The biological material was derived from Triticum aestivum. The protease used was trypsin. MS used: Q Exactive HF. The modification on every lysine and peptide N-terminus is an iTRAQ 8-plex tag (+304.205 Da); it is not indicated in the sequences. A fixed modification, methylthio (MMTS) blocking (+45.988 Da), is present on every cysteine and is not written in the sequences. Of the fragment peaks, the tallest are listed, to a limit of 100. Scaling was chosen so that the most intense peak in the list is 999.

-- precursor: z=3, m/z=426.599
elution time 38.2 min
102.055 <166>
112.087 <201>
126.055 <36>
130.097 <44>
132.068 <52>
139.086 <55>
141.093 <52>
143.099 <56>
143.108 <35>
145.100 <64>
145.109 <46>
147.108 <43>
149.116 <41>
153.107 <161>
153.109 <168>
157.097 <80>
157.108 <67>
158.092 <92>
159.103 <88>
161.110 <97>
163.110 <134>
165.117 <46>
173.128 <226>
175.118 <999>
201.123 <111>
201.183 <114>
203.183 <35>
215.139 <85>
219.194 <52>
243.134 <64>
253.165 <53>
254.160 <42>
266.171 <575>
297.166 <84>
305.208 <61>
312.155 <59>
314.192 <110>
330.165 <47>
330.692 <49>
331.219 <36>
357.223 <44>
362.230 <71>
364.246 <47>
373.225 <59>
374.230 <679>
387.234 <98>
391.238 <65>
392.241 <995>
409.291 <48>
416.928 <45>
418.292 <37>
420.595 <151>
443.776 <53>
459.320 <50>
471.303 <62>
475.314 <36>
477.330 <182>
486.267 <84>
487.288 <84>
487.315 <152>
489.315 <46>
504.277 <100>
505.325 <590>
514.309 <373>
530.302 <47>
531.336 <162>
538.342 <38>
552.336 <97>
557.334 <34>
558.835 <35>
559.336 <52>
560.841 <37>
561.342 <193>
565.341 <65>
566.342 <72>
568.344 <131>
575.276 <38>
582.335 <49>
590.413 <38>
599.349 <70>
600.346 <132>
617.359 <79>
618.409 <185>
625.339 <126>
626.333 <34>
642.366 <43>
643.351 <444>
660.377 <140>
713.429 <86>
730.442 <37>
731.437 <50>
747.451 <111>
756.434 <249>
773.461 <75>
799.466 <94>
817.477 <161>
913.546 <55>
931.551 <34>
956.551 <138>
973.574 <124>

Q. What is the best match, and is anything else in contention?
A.
#1 SILESLRR, 0.99

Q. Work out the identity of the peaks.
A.
| m/z | ion |
|---|---|
| 175.118 | y1 +R |
| 331.219 | y2 +R |
| 531.336 | y4 +SL |
| 266.171 | y4^2+ |
| 660.377 | y5 +E |
| 330.692 | y5^2+ |
| 773.461 | y6 +L |
| 387.234 | y6^2+ |
| 443.776 | y7^2+ +I |
| 392.241 | b1 +S |
| 505.325 | b2 +I |
| 618.409 | b3 +L |
| 747.451 | b4 +E |
| 552.336 | b7^2+ +SLR |
| 157.108 | y1-H2O |
| 158.092 | y1-NH3 |
| 314.192 | y2-NH3 |
| 514.309 | y4-NH3 |
| 642.366 | y5-H2O |
| 643.351 | y5-NH3 |
| 756.434 | y6-NH3 |
| 487.315 | b2-H2O |
| 364.246 | a1 |
| 477.330 | a2 |
| 590.413 | a3 |
| 420.595 | parent-H2O^3+ |
| 173.128 | int. SL-CO |
| 201.123 | int. SL |
| 215.139 | int. LE-CO |
| 243.134 | int. LE |
| 312.155 | int. LES-H2O |
| 330.165 | int. LES |
| 357.223 | int. SLR |
| 486.267 | int. ESLR |
| 102.055 | imm. E |
| 112.087 | imm. R-NH3 |

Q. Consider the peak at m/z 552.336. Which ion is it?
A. That peak, m/z 552.336, is b7^2+: the first 7 residues (SILESLR), charge 2+.

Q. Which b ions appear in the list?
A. b1, b2, b3, b4 and b7.

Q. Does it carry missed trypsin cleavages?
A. The count is 1, after R7.